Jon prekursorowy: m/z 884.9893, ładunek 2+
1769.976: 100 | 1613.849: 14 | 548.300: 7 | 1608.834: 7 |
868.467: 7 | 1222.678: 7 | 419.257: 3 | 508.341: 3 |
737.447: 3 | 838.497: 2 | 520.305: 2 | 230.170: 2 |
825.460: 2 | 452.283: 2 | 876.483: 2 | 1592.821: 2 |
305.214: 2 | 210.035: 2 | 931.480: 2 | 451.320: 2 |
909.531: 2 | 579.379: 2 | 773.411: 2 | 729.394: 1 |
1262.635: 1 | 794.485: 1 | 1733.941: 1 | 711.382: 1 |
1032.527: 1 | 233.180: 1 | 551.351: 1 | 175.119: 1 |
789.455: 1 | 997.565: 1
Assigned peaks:
- y1 +K(tmtpro), 451.320
- y2 +G, 508.341
- y3 +A, 579.379
- y5 +GT, 737.447
- y6 +T, 838.497
- y7 +A, 909.531
- b1 +(tmtpro)-N, 419.257
- b2 +E, 548.300
- b4 +PQ, 773.411
- b6 +SA, 931.480
- b7 +T, 1032.527
- a2, 520.305
- prec-NH3²⁺, 876.483
- intact tag, 305.214
Best match: (tmtpro)-NEPQSATGTAGK(tmtpro) (99%)
Modifications: a TMTpro tag on the N-terminus and a TMTpro tag on K12 | Molecular formula: C62[13C]14H127N17[15N]4O26 | Monoisotopic mass: 1767.9612 Da | Share of listed intensity explained: 17% | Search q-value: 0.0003 | Species: Python bivittatus | Neutral mass: 1767.964 Da | Stretches of unproven order: P3-Q4, G8-T9

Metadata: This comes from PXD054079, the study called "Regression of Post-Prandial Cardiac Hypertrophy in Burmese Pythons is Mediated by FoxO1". Taxon: Python bivittatus. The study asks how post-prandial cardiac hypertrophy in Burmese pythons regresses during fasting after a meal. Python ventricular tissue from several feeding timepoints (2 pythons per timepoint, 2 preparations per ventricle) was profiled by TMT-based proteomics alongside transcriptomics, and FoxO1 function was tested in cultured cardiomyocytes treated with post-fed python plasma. Sample details: material: heart ventricle tissue; mixed: pooled feeding timepoints (TMT multiplex). Digestion of the proteins employed trypsin. Measured on Q Exactive HF-X. Fragments with a clear isotope pattern were recalculated as singly charged ions.